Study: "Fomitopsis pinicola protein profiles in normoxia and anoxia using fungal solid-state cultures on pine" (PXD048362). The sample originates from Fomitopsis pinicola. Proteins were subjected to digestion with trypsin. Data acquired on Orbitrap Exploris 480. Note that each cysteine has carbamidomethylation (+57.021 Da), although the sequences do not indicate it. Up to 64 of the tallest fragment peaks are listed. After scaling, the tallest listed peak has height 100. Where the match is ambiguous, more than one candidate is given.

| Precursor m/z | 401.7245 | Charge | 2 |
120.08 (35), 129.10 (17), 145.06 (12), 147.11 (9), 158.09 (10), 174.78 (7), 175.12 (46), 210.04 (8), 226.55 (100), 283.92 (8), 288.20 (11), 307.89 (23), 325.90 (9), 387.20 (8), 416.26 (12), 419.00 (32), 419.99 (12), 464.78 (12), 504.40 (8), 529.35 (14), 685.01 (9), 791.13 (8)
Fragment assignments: 175.12 [y1+], 288.20 [y2+], 416.26 [y3+], 529.35 [y4+], 145.06 [b2+], 158.09 [y1-NH3+]
Sequence: SGELQIR (0.99)
Theoretical neutral mass: 801.4345 Da
Error: -0.0 ppm
Share of listed intensity explained: 25%
Bond coverage: 5 of 6
Order not shown by the fragments: S1-G2